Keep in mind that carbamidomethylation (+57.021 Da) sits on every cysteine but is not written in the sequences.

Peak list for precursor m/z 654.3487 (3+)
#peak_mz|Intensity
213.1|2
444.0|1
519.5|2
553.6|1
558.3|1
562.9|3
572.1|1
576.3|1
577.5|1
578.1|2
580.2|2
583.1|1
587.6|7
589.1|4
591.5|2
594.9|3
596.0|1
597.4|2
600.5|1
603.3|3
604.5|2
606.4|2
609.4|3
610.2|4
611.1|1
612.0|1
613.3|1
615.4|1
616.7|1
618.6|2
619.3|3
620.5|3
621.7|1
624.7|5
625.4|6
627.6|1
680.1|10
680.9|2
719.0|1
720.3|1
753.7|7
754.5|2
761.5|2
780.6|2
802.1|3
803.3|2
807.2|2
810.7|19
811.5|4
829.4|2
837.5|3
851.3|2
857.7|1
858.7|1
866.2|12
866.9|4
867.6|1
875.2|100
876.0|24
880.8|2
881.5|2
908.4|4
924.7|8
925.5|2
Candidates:
- LVENFAYSYLHHNLIK (0.99)
Elemental formula: C93H137N23O24
Calculated mass: 1960.0207 Da
Precursor error: +1.8 ppm
Matched intensity: 54%
Cleavages seen: 7 of 15
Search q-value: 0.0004
Precursor neutral mass: 1960.024 Da
Peak annotations: 562.9 [y(9)²⁺] | 603.3 [b(5)] | 624.7 [y(5)] | 680.1 [y(11)²⁺] | 753.7 [y(12)²⁺] | 810.7 [y(13)²⁺] | 837.5 [b(7)] | 866.2 [y(14)-H2O²⁺] | 875.2 [y(14)²⁺] | 908.4 [b(15)²⁺]

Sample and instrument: Organisms in this study: Mesomycoplasma hyopneumoniae 232 and Mycoplasma feriruminatoris. Washed cell pellets lysed in urea or SDS (FASP) buffer, reduced, alkylated, digested with Lys-C then trypsin, C18 desalted; nanoLC C18 120 min gradient on LTQ-Orbitrap Velos Pro, positive DDA top-20 CID. Sample conditions: strain: 232; material: cells; medium: Hayflick medium without glucose with 0.5% sodium pyruvate; time: 48 h growth. The digesting enzyme was trypsin. Spectra from LTQ Orbitrap Velos, fragmentation method CID. Fragment tolerance: 0.5 m/z.